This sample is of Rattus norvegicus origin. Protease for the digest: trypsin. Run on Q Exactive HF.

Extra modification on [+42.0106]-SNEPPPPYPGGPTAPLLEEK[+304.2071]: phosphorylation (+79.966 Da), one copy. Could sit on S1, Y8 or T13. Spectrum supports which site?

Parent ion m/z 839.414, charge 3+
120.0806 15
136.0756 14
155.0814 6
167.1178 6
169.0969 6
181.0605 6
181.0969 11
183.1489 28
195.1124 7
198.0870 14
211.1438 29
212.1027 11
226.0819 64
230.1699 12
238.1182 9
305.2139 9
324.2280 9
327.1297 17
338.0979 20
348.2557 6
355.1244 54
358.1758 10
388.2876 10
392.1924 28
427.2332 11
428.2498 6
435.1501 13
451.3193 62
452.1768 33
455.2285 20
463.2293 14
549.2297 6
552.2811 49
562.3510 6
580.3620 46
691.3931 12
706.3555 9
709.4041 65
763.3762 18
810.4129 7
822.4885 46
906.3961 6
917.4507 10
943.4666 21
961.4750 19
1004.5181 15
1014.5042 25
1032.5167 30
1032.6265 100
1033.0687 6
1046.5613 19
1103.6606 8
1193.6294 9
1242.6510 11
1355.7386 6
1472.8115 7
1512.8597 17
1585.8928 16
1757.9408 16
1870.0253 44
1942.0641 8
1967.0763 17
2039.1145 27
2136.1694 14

Site = S1; peptide = [+42.0106]-S[+79.9663]NEPPPPYPGGPTAPLLEEK[+304.2071]. y15 at 1870.0253 and y16 at 1967.0763: consistent with S1, not with Y8. The assignment to S1 agrees with y12 at 1512.8597, y15 at 1870.0253 and y16 at 1967.0763, while the assignment to T13 does not.

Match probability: 99%
Peak annotations: immonium Y 136.0756, internal PG 155.0814, internal PP-CO 167.1178, internal AP 169.0969, internal PL-CO 183.1489, internal PP 195.1124, internal PL 211.1438, internal PGG 212.1027, b2-H3PO4 226.0819, cleaved tag 305.2139, internal PLL 324.2280, b3-H3PO4 355.1244, internal PPY 358.1758, y1 451.3193, b4-H3PO4 452.1768, internal PPPY 455.2285, b5-H3PO4 549.2297, internal PPPPY 552.2811, y2-H2O 562.3510, y2 580.3620, y3-H2O 691.3931, y3 709.4041, y4 822.4885, b8-H3PO4 906.3961, y6 1032.6265, y7 1103.6606, y12 1512.8597, y15 1870.0253, y16 1967.0763